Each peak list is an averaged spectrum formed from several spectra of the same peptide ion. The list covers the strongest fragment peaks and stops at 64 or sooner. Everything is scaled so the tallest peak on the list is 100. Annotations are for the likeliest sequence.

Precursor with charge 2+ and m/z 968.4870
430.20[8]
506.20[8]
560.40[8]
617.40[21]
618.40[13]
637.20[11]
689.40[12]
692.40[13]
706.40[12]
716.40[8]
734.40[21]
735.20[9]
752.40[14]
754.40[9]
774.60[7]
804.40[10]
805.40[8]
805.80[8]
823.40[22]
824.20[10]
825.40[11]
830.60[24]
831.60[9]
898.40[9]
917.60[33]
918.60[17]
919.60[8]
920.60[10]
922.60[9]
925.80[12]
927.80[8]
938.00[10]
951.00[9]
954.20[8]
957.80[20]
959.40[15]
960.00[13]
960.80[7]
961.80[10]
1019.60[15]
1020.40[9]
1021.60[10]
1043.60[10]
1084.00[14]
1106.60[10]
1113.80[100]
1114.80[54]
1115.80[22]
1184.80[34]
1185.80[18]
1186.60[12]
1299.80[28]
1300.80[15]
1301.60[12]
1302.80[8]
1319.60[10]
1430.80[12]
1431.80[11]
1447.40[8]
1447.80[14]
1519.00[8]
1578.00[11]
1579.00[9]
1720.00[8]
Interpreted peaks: 560.40 [y(6)], 617.40 [y(7) +G], 830.60 [y(10) +GGV], 917.60 [y(11) +S], 1113.80 [y(13) +PV], 1184.80 [y(14) +A], 1299.80 [y(15) +D], 1430.80 [y(16) +M], 1578.00 [y(17) +F], 506.20 [b(5)], 752.40 [b(7) +MD], 823.40 [b(8) +A], 920.60 [b(9) +P], 1019.60 [b(10) +V], 1106.60 [b(11) +S], 1319.60 [b(14) +GGV], 1447.80 [b(16) +GA], 1519.00 [b(17) +A], 734.40 [b(7)-H2O], 831.60 [y(10) iso1], 918.60 [y(11) iso1], 1020.40 [b(10) iso1], 1114.80 [y(13) iso1], 1185.80 [y(14) iso1], 1300.80 [y(15) iso1], 1431.80 [y(16) iso1], 1579.00 [y(17) iso1]
Sequences that fit:
  MGAVFMDAPVSGGVGAASLAK [99%]
Monoisotopic mass: 1934.9594 Da
Share of listed intensity explained: 58%

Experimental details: The sample was prepared from Danio rerio. Fragmented by CID. Fragment masses are of low resolution, good to about 0.5 m/z.